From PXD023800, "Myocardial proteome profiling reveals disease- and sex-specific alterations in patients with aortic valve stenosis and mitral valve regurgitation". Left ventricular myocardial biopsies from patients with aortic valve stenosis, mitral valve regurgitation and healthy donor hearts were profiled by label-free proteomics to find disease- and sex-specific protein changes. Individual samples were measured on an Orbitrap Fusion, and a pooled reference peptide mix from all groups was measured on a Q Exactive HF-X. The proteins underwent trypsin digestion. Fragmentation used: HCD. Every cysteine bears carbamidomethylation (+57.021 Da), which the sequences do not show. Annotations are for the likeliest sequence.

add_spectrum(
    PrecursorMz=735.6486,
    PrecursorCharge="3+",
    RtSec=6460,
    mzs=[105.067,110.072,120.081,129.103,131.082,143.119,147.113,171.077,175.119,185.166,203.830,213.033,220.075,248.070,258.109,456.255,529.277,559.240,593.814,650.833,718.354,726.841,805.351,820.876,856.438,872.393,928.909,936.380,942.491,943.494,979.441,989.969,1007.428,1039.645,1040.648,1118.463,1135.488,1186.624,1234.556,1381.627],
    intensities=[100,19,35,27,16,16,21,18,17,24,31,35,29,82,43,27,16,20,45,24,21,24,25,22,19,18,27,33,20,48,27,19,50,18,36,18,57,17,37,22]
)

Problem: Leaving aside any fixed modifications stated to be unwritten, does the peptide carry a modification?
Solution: Yes, namely oxidation on M14.

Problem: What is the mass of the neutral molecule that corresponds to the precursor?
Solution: (m/z − 1.00728) × 3 = 2203.924 Da.

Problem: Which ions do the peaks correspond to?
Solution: y1 147.113, y5 529.277, y7 805.351, y8 936.380, y9 1007.428, y10 1135.488, y11 1234.556, y12 1381.627, y13++ 726.841, y15++ 820.876, y17++ 928.909, y18++ 979.441, b2 248.070, y1-H2O 129.103, y8-CH4SO 872.393, y10-NH3 1118.463, y10-H2O++ 559.240, a2 220.075, imm(H) 110.072, imm(F) 120.081

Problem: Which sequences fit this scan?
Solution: SCTSESTAFVQAMM(+15.99)EGSHTK
How sure: high
Other contenders: nothing close

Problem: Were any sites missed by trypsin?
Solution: The peptide contains none.

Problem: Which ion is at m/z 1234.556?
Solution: m/z 1234.556 = y11; the last 11 residues (VQAMMEGSHTK), charge 1+.

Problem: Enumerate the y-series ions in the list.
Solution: y1, y5, y7, y8, y9, y10, y11, y12, y13, y15, y17 and y18.